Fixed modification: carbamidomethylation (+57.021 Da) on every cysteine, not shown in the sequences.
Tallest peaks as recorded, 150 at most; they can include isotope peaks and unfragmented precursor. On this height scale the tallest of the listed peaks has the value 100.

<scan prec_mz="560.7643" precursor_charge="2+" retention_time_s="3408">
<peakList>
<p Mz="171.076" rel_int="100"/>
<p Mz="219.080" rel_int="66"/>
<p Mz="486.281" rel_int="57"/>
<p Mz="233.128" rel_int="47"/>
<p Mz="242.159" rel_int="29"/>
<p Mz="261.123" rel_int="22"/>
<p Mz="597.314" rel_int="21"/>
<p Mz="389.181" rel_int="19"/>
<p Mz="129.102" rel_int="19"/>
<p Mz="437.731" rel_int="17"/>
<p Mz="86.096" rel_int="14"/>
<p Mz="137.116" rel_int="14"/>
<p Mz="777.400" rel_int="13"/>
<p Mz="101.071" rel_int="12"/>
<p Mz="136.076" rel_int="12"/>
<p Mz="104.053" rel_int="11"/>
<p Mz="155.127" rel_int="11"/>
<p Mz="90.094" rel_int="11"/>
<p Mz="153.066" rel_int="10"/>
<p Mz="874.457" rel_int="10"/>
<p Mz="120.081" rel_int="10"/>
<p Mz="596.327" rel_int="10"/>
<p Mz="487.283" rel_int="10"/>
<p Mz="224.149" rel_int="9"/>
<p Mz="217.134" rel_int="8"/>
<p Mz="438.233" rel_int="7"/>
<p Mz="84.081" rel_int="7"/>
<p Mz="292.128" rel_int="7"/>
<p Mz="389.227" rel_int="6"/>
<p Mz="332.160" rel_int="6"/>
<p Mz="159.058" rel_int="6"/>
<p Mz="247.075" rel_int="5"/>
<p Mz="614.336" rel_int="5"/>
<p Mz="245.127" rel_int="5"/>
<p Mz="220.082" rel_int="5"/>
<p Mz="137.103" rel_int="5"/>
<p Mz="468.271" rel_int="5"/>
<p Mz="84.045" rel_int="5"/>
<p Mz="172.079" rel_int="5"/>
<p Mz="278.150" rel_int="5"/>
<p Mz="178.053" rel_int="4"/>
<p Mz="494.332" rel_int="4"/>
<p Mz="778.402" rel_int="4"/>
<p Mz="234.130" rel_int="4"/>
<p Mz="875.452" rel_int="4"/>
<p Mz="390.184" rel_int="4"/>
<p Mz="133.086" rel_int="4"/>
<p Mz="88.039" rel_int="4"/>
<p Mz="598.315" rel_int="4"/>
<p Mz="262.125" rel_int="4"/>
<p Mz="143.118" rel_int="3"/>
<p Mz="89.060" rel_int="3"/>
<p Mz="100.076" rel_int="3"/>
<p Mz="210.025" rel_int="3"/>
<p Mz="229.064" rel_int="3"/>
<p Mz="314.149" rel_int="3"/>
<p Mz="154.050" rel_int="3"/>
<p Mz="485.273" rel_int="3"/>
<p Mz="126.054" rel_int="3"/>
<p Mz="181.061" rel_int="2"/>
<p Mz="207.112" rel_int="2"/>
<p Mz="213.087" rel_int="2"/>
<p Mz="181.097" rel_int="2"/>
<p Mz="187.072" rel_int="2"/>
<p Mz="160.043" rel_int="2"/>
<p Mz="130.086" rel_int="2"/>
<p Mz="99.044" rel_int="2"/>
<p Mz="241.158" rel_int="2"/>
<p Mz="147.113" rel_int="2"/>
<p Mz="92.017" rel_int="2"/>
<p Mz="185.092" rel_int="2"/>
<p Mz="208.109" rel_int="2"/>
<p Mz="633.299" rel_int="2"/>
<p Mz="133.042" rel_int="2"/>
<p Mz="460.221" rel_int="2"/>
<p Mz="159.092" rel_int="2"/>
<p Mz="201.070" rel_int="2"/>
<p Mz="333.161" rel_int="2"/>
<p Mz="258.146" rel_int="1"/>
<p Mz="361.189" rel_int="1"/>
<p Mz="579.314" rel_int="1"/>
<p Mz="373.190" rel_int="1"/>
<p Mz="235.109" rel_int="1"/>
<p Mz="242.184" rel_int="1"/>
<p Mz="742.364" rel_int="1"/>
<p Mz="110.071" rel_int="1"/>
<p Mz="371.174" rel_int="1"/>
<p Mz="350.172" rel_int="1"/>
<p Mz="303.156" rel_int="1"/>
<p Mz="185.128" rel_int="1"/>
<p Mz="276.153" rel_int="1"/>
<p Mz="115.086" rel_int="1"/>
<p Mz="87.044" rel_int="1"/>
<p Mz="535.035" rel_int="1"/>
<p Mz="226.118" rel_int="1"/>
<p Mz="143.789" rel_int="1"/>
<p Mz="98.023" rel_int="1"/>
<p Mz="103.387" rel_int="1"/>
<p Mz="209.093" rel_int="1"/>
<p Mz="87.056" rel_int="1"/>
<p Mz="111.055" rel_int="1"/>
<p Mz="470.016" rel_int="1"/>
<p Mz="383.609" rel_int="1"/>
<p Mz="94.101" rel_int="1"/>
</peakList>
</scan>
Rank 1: DMPYQPFSK[Label:13C(6)15N(2)], 99%
Modified residues: a heavy SILAC label on K9
Elemental formula: C45[13C]6H73N9[15N]2O15S
Monoisotopic mass: 1119.5150 Da
Precursor mass error: -0.9 ppm
Intensity explained: 64%
Cleavages seen: 7 of 8
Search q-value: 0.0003
Source protein: Eukaryotic translation initiation factor 3 subunit D (EIF3D, O15371)
Species: Homo sapiens
Measured neutral mass: 1119.514 Da
What each peak is:
- y1, 155.127
- y2, 242.159
- y3, 389.227
- y4, 486.281
- y5, 614.336
- y6, 777.400
- y7, 874.457
- y7 2+, 437.731
- b2, 247.075
- y1-H2O, 137.116
- y2-H2O, 224.149
- y4-H2O, 468.271
- y5-H2O, 596.327
- y5-NH3, 597.314
- b2-H2O, 229.064
- a1, 88.039
- a2, 219.080
- int. FS-CO, 207.112
- int. PF-CO, 217.134
- int. QP, 226.118
- int. PY-CO, 233.128
- int. FS, 235.109
- int. PF, 245.127
- int. PY, 261.123
- int. YQ, 292.128
- int. PFS-H2O, 314.149
- int. PFS, 332.160
- int. QPF, 373.190
- int. PYQ, 389.181
- int. QPFS, 460.221
- int. PYQPF, 633.299
- immonium Q-NH3, 84.045
- immonium Q, 101.071
- immonium M, 104.053
- immonium F, 120.081
- immonium Y, 136.076
- a2 13C, 220.082
- int. PY-CO 13C, 234.130
- int. PY 13C, 262.125
- int. PFS 13C, 333.161
- int. PYQ 13C, 390.184
- y7 2+ 13C, 438.233
- y4 13C, 487.283
- y5-NH3 13C, 598.315
- y6 13C, 778.402

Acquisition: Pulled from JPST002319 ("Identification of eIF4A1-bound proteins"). In terms of species, the sample is from Homo sapiens. The sample: strain: HEK293; material: cells; extract: streptavidin pulldown; silac mix: light naive cells vs heavy SBP-tagged eIF4A1-expressing cells. Digestion enzyme: trypsin. Run on Q Exactive.